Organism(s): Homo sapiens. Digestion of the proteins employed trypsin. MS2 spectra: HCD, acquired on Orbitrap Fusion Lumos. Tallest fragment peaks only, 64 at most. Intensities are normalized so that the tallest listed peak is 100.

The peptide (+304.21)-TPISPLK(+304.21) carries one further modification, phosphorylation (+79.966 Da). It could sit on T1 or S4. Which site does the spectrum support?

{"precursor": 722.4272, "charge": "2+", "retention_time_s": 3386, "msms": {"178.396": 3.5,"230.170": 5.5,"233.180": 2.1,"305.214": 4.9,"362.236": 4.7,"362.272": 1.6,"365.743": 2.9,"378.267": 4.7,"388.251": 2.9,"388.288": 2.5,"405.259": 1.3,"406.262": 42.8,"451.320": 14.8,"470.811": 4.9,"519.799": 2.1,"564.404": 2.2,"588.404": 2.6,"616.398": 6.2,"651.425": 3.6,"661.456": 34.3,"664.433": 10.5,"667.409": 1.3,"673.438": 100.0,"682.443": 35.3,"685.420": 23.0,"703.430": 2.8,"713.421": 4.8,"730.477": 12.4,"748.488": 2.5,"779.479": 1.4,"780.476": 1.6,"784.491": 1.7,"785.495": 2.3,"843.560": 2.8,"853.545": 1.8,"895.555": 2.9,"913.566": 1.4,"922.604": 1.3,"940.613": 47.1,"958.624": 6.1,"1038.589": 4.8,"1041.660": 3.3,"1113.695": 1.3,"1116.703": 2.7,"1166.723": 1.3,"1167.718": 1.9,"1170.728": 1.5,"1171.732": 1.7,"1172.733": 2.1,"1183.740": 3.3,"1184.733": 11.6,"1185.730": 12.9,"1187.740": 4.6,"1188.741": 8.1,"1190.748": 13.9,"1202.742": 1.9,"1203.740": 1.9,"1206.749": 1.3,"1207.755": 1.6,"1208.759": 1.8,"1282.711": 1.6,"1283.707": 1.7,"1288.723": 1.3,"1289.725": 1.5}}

Modified at S4: (+304.21)-TPIS(+79.97)PLK(+304.21). S4 fits b1 at 406.262, b3 at 616.398 and y6 at 1038.589; the alternative, T1, fails to.

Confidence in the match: 95%
Labelled peaks: p-H3PO4++ (673.438), y6-H3PO4 (940.613), b1 (406.262), y3 (661.456), b4-H3PO4 (685.420), y1 (451.320), y4-H3PO4 (730.477), b3 (616.398), cleaved tag (305.214), y6-H3PO4++ (470.811), p-H2O++ (713.421), y6 (1038.589), a1 (378.267), b6-H3PO4 (895.555), y4-H3PO4++ (365.743), y5-H3PO4 (843.560), a3 (588.404), y2 (564.404), y6++ (519.799)